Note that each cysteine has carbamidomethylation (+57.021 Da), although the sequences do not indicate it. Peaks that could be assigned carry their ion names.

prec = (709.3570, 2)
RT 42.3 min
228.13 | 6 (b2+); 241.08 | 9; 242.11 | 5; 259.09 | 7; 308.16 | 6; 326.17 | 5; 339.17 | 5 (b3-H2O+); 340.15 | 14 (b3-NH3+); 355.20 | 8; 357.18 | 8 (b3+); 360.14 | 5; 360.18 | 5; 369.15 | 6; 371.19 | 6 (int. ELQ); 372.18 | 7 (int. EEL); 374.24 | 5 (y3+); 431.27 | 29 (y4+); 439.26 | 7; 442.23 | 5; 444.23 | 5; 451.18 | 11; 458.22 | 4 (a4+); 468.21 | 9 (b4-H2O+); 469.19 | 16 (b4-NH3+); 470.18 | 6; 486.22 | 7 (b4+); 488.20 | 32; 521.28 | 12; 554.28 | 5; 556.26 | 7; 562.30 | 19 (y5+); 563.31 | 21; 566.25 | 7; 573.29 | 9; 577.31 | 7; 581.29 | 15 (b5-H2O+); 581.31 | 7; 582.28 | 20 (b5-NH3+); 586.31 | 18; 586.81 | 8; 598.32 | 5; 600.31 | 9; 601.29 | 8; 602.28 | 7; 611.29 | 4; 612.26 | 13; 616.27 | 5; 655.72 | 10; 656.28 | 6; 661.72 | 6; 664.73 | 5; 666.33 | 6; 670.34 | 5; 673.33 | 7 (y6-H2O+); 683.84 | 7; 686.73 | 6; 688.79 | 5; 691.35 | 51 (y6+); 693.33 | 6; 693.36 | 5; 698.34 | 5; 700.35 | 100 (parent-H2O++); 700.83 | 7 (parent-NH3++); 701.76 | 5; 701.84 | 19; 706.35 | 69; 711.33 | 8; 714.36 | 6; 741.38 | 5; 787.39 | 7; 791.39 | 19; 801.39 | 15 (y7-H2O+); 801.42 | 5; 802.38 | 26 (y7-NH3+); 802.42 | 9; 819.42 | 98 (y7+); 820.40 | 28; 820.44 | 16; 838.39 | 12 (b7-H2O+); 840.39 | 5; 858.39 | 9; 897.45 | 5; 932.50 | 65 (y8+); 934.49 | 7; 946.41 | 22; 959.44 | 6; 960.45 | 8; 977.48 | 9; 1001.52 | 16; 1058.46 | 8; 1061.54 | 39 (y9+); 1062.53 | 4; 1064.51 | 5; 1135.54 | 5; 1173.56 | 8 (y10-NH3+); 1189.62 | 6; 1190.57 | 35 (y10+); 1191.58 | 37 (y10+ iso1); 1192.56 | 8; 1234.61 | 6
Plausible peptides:
1. QVEELQEMGNIK (confident, 99%)
Modifications: none; Formula: C59H100N16O22S; Calculated monoisotopic mass: 1416.6919 Da; Precursor error: +5.3 ppm; Explained intensity: 50%; Bond coverage: 8 of 11; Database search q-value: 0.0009; Measured neutral mass: 1416.699 Da; Order not fixed by the main ion series: Q1-V2, N10-K12

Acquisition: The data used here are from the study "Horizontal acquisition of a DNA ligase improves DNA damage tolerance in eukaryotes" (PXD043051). The sample was prepared from Adineta vaga. Recorded for this sample: material: whole animal soluble protein extract. The digest was prepared with trypsin. Acquisition was done on timsTOF Pro.